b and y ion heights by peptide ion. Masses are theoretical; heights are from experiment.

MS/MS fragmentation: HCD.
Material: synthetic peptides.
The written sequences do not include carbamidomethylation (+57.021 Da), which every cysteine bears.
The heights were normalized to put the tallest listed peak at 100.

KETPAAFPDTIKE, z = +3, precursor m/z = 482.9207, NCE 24
```
351.687 100% (y6^2)
598.320 88% (b6)
702.367 76% (y6)
148.060 54% (y1)
745.388 28% (b7)
425.221 16% (y7^2)
527.282 10% (b5)
605.314 9% (y5)
276.155 6% (y2)
490.287 5% (y4)
299.663 4% (b6^2)
849.435 3% (y7)
373.198 3% (b7^2)
359.193 3% (b3)
389.239 1% (y3)
264.145 1% (b5^2)
544.785 1% (y10^2)
920.472 1% (y8)
595.309 1% (y11^2)
258.145 1% (b2)
180.100 1% (b3^2)
```

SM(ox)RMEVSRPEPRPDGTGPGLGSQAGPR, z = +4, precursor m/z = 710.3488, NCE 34
```
810.416 100% (y17^2)
672.342 88% (y7)
562.268 63% (b14^3)
1154.591 52% (y13)
610.282 47% (b10^2)
923.464 46% (y19^2)
683.839 43% (y15^2)
816.740 33% (y24^3)
497.234 31% (b8^2)
470.254 28% (y10^2)
842.448 27% (y9)
730.045 24% (y22^3)
175.119 23% (y1)
615.321 20% (y6)
939.501 17% (y10)
400.230 16% (y4)
888.759 13% (b26^3)
785.426 13% (y8)
329.193 13% (y3)
528.289 11% (y5)
685.323 10% (b19^3)
651.259 10% (b5)
742.025 9% (b21^3)
658.808 8% (b11^2)
491.575 7% (b12^3)
508.262 7% (y16^3)
```

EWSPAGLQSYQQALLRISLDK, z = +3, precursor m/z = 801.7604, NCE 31
```
1001.060 100% (y18^2)
1044.576 64% (y19^2)
917.015 58% (y16^2)
831.962 41% (y14^2)
952.534 37% (y17^2)
767.933 29% (y13^2)
147.113 24% (y1)
888.504 21% (y15^2)
316.129 19% (b2)
575.340 12% (y5)
262.140 12% (y2)
462.256 10% (y4)
724.417 9% (y12^2)
403.161 8% (b3)
1534.859 6% (y13)
1156.705 6% (y10)
971.513 6% (b17^2)
1028.646 6% (y9)
731.441 6% (y6)
844.525 5% (y7)
1284.763 5% (y11)
642.885 4% (y11^2)
375.224 4% (y3)
```

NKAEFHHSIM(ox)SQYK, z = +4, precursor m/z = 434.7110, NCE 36
```
310.176 100% (y2)
147.113 78% (y1)
525.267 73% (y4)
476.223 49% (b12^3)
476.225 49% (b8^2)
727.352 46% (b6)
590.293 34% (b5)
672.302 23% (y5)
432.709 23% (b7^2)
243.145 19% (b2)
532.767 12% (b9^2)
314.182 11% (b3)
443.225 7% (b4)
438.235 6% (y3)
606.285 6% (b10^2)
811.393 4% (y13^2)
```

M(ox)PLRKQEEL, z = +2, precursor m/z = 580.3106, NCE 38
```
1012.579 100% (y8)
915.526 59% (y7)
802.442 52% (y6)
132.102 49% (y1)
450.242 42% (b7^2)
506.793 30% (y8^2)
770.434 27% (b6)
899.477 22% (b7)
385.721 21% (b6^2)
245.095 21% (b2)
514.763 21% (b8^2)
358.180 20% (b3)
642.376 17% (b5)
```

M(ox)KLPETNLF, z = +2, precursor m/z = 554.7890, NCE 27
```
830.408 100% (b7)
415.707 29% (b7^2)
166.086 28% (y1)
472.250 27% (b8^2)
389.222 27% (b3)
943.492 22% (b8)
279.170 20% (y2)
276.138 15% (b2)
720.356 13% (y6)
716.365 12% (b6)
615.317 10% (b5)
833.440 4% (y7)
393.213 4% (y3)
358.686 2% (b6^2)
961.535 1% (y8)
494.261 1% (y4)
486.274 1% (b4)
308.162 1% (b5^2)
```

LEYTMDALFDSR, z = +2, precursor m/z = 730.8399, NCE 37
```
262.151 100% (y2)
175.119 69% (y1)
708.367 63% (y6)
243.134 55% (b2)
823.394 52% (y7)
1218.546 46% (y10)
954.435 45% (y8)
1055.483 35% (y9)
524.246 27% (y4)
637.330 15% (y5)
```

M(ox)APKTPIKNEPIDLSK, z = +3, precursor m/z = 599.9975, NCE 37
```
672.393 100% (y6)
147.113 65% (y1)
234.145 50% (y2)
915.478 40% (y8)
219.080 40% (b2)
462.256 36% (y4)
347.229 35% (y3)
545.275 24% (b5)
1253.710 21% (y11)
790.456 20% (y14^2)
1043.573 18% (y9)
801.435 15% (y7)
627.359 15% (y11^2)
755.412 14% (b7)
575.340 14% (y5)
321.668 13% (b6^2)
522.290 12% (y9^2)
677.882 10% (y12^2)
336.700 9% (y6^2)
499.279 9% (b9^2)
741.930 7% (y13^2)
444.228 7% (b4)
668.868 5% (b12^2)
1336.729 4% (b12)
1156.657 4% (y10)
612.326 4% (b11^2)
563.800 3% (b10^2)
```

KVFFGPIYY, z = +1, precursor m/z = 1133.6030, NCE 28
```
952.529 100% (b8)
789.466 81% (b7)
579.329 49% (b5)
555.281 40% (y4)
522.307 34% (b4)
612.303 28% (y5)
759.371 26% (y6)
906.440 25% (y7)
345.145 24% (y2)
375.239 9% (b3)
676.382 7% (b6)
228.171 3% (b2)
1005.508 3% (y8)
458.229 2% (y3)
```

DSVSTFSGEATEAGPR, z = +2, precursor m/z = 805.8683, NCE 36
```
974.454 100% (y10)
887.422 62% (y9)
1121.522 52% (y11)
701.358 35% (y7)
1309.602 32% (y13)
400.230 29% (y4)
1222.570 28% (y12)
203.066 19% (b2)
630.321 17% (y6)
830.400 14% (y8)
302.135 12% (b3)
329.193 11% (y3)
529.273 9% (y5)
272.172 6% (y2)
389.167 4% (b4)
175.119 4% (y1)
490.214 1% (b5)
611.789 1% (y12^2)
```